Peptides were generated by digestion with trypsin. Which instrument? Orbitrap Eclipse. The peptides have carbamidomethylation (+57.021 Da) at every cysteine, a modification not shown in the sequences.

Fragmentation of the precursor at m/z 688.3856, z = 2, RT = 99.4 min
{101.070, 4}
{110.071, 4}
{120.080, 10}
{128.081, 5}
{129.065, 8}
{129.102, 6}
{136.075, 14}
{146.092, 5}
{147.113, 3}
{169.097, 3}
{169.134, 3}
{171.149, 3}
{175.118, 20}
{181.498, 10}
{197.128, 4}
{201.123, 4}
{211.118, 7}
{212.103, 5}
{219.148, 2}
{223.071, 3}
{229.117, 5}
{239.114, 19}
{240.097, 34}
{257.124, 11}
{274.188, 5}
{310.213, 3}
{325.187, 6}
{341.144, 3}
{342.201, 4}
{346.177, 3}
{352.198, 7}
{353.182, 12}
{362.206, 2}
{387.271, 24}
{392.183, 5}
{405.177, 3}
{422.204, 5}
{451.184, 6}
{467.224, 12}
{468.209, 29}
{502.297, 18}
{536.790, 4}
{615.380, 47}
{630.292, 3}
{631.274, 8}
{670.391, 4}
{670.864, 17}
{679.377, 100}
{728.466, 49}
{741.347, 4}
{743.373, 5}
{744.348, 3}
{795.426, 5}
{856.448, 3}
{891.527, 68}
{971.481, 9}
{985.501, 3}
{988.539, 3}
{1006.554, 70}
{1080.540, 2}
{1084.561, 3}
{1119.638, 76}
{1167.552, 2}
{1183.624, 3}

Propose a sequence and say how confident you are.
QQLDYLLDLVR 0.99

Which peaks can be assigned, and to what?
{"175.118": "y1", "274.188": "y2", "387.271": "y3", "502.297": "y4", "615.380": "y5", "728.466": "y6", "891.527": "y7", "1006.554": "y8", "1119.638": "y9", "257.124": "b2", "988.539": "y8-H2O", "239.114": "b2-H2O", "240.097": "b2-NH3", "352.198": "b3-H2O", "353.182": "b3-NH3", "467.224": "b4-H2O", "468.209": "b4-NH3", "630.292": "b5-H2O", "631.274": "b5-NH3", "743.373": "b6-H2O", "744.348": "b6-NH3", "856.448": "b7-H2O", "971.481": "b8-H2O", "1084.561": "b9-H2O", "1183.624": "b10-H2O", "101.070": "a1", "679.377": "precursor-H2O²⁺", "201.123": "int LD-CO", "229.117": "int LD", "342.201": "int LLD", "392.183": "int LDY", "136.075": "Imm-Y"}

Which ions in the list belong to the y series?
y1, y2, y3, y4, y5, y6, y7, y8 and y9.

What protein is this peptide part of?
Transmembrane protein (TGME49_296950, S8GU57), residues 13 to 23.